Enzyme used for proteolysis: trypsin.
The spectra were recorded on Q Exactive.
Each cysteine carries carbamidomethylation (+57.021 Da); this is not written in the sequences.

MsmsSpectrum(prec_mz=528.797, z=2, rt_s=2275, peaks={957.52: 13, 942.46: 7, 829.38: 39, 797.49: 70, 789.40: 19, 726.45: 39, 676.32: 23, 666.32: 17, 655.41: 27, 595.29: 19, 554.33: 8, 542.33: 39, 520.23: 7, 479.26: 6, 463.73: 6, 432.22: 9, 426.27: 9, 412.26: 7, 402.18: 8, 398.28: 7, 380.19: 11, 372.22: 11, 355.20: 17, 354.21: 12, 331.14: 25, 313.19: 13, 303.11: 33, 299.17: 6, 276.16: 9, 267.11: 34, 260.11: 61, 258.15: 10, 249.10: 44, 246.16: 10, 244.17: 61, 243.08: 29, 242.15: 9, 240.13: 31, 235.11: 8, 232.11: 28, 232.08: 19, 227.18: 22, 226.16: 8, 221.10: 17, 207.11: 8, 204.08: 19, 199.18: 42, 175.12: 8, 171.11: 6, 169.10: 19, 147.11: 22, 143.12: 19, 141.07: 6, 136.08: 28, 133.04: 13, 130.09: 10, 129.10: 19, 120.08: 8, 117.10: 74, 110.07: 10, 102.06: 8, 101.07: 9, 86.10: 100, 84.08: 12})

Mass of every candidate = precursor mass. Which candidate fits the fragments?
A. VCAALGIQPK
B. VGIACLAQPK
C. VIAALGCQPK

Result: A, VCAALGIQPK. How many b and y ions does each candidate match? 12 for A, 5 for B and 5 for C.

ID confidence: 0.99
Assigned peaks: K-NH3 immonium at 84.08; L/I immonium at 86.10; Q immonium at 101.07; y1-H2O at 129.10; y1-NH3 at 130.09; C(cam) immonium at 133.04; y1 at 147.11; y2-H2O at 226.16; a2 at 232.11; internal ALG at 242.15; y2 at 244.17; b2 at 260.11; internal GIQ at 299.17; internal CAA at 303.11; internal AALG at 313.19; b3 at 331.14; y3-H2O at 354.21; y3-NH3 at 355.20; y3 at 372.22; b4 at 402.18; internal LGIQ at 412.26; y9^2 at 479.26; y5 at 542.33; y6 at 655.41; y7 at 726.45; y8 at 797.49; y9 at 957.52